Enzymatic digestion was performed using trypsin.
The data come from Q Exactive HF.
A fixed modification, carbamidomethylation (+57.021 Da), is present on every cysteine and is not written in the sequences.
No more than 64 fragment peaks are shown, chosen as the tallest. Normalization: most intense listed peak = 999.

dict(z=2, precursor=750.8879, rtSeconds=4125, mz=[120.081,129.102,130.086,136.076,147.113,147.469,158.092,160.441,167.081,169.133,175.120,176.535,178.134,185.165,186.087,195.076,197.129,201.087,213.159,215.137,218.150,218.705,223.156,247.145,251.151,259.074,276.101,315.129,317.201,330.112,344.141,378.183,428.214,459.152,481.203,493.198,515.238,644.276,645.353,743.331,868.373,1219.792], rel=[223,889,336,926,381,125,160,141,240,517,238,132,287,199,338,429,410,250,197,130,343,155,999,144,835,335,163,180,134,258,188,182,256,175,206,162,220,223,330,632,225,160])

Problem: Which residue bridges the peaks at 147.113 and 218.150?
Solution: That is a gap of 71.037, so it matches alanine (A) (residue mass 71.037).

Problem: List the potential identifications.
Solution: HLDDYVIGQELAK
Confidence in the match: 99%

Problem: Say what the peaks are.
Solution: 147.113 = y1 | 218.150 = y2 | 645.353 = y6 | 251.151 = b2 | 481.203 = b4 | 644.276 = b5 | 743.331 = b6 | 129.102 = y1-H2O | 130.086 = y1-NH3 | 223.156 = a2 | 315.129 = int. GQE | 428.214 = int. IGQE | 136.076 = imm(Y)

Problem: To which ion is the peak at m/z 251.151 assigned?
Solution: Ion b2 is the peak at m/z 251.151: the first 2 residues (HL), charge 1+.